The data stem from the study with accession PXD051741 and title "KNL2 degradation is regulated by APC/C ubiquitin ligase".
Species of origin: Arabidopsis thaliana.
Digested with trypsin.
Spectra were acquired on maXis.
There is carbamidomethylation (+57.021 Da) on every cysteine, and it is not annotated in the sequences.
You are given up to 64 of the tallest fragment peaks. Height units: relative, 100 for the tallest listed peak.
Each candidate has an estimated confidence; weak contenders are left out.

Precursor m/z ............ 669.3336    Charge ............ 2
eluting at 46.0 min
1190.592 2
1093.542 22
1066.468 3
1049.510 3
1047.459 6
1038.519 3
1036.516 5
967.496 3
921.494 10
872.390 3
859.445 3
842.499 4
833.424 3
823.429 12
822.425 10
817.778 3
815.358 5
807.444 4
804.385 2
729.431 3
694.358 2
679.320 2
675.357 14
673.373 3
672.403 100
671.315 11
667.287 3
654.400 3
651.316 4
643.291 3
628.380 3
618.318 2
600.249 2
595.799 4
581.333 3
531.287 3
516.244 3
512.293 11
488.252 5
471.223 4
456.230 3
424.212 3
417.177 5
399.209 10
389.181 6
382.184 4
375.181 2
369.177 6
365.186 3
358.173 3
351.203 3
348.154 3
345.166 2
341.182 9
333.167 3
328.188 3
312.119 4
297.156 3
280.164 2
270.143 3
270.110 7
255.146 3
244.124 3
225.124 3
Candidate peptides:
- FPGDVFYLHSR (confidence 99%)
PTMs: none
Explained intensity: 32%
Backbone bonds with an ion: 8 of 10
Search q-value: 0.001
Precursor neutral mass: 1336.653 Da
Peptide ends: one end was not made by the enzyme
Residues the ladder does not order: H9-R11
Labelled peaks:
1093.542  y9
675.357  y5
512.293  y4
822.425  y6
399.209  y3
921.494  y7
270.110  int(PGD)
389.181  a4
369.177  int(PGDV)
488.252  a5
417.177  b4
1036.516  y8
382.184  y3-NH3
595.799  y10++
516.244  b5
1190.592  y10